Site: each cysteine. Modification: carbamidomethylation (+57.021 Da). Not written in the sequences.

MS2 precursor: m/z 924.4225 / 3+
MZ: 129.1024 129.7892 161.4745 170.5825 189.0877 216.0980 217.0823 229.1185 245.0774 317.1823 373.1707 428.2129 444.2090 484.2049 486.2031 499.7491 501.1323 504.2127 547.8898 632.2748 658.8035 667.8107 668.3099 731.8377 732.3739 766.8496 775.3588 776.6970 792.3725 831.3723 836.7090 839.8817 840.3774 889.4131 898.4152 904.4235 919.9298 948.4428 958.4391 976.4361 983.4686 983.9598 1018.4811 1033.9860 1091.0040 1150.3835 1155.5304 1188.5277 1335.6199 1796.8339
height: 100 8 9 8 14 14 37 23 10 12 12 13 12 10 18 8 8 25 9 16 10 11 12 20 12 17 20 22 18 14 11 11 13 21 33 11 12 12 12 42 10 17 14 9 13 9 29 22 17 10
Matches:
* DEKMQSSGIPN[Deamidated]GGHIRQESQEQSEV: 90%
Modified residues: deamidation on N11
Molecular formula: C111H179N35O46S
Error: -0.3 ppm
Peak annotations: 792.3725 is y14(2+) | 898.4152 is y16(2+) | 245.0774 is b2 | 373.1707 is b3 | 504.2127 is b4 | 632.2748 is b5 | 976.4361 is b9 | 1188.5277 is b11 | 983.4686 is b18(2+) | 1091.0040 is b20(2+) | 1155.5304 is b21(2+) | 229.1185 is y2-H2O | 444.2090 is y4-H2O | 889.4131 is y16-H2O(2+) | 1018.4811 is y19-NH3(2+) | 486.2031 is b4-H2O | 958.4391 is b9-H2O | 217.0823 is a2 | 948.4428 is a9 | 216.0980 is internal-QS

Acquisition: Proteins were digested with Asp-N. The instrument was Orbitrap Exploris 480, and the fragmentation method was HCD.